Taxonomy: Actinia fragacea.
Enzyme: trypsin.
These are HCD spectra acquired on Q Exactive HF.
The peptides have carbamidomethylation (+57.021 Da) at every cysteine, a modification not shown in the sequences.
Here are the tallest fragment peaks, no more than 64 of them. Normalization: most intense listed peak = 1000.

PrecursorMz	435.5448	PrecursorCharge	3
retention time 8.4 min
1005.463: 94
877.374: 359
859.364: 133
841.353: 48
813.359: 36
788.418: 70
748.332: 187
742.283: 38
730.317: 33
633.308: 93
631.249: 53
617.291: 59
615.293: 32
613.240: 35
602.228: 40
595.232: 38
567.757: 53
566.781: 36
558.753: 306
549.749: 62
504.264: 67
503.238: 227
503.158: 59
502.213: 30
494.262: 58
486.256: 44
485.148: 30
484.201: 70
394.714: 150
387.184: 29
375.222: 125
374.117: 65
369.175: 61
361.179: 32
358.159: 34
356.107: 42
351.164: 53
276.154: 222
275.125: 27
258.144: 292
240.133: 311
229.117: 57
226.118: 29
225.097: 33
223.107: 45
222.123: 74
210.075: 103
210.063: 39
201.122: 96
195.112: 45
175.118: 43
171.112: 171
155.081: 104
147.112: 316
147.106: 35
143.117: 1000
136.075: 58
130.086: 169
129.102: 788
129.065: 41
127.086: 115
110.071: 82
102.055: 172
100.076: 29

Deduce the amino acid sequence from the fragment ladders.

For precursor m/z 435.5448 and charge 3+: neutral mass 1303.613 Da.

y fragments, read from the C-terminus, starting with one water and one proton (19.018):
y1 147.112: +128.094 = K
y2 276.154: +129.042 = E
y3 375.222: +99.068 = V
y4 504.264: +129.042 = E
y5 633.308: +129.044 = E
y6 748.332: +115.024 = D
y7 877.374: +129.042 = E
y8 1005.463: +128.089 = K
Remainder from the last y ion to MH+: 299.16 = a gap, perhaps L/I + W

So far the sequence reads {299.16}KEDEEVEK, with masses in place of the unread parts.

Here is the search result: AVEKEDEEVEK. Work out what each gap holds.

The gap of 299.16 is AVE, calculated 299.148.
Peptide mass: 1303.614 Da (calculated).

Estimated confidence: secure
Peaks accounted for: E immonium (102.06), y1-H2O (129.10), y1-NH3 (130.09), a2 (143.12), y1 (147.11), b2 (171.11), int(VE-CO) (201.12), int(VE) (229.12), y2-H2O (258.14), y2 (276.15), int(EDE-H2O) (356.11), int(EEV) (358.16), int(EKE-H2O) (369.18), int(EDE) (374.12), y3 (375.22), int(EKE) (387.18), y4-H2O (486.26), int(EKED) (502.21), int(EDEE) (503.16), y8++ (503.24), y4 (504.26), y9-H2O++ (558.75), y9++ (567.76), y5-H2O (615.29), y10++ (617.29), y5 (633.31), y6-H2O (730.32), y6 (748.33), y7-H2O (859.36), y7 (877.37), y8 (1005.46)